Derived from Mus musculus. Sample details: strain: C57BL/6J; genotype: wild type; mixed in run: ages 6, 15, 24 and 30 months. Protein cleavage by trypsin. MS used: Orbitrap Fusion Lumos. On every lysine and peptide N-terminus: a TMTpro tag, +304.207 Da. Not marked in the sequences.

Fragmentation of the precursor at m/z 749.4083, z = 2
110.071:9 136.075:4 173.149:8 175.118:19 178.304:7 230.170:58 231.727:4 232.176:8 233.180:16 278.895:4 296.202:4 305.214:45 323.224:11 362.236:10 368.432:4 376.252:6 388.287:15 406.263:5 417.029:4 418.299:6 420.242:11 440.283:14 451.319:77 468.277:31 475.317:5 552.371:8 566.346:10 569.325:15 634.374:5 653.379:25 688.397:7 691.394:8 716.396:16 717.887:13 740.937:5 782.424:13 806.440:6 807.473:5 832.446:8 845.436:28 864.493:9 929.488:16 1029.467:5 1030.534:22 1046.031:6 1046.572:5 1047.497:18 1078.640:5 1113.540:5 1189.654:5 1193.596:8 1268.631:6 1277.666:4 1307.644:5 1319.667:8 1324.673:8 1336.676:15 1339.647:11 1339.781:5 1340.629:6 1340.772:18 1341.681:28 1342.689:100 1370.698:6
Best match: YTFESDK
Confidence: almost certain, 99%
Mods: only the fixed ones; Elemental formula: C56[13C]14H106N10[15N]4O21; Monoisotopic mass: 1496.8008 Da; Error: +0.8 ppm; Matched intensity: 39%; Bonds covered: 6 of 6; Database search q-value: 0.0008; Species: Mus musculus; Observed mass: 1496.802 Da
Labelled peaks: {"y1": 451.32, "whole tag": 305.21, "b1": 468.28, "b4": 845.44, "y3": 653.38, "y6": 1030.53, "b6": 1047.50, "y5": 929.49, "b3": 716.40, "b2": 569.33, "a1": 440.28, "y4": 782.42, "y2": 566.35, "a3": 688.40, "immonium Y": 136.08}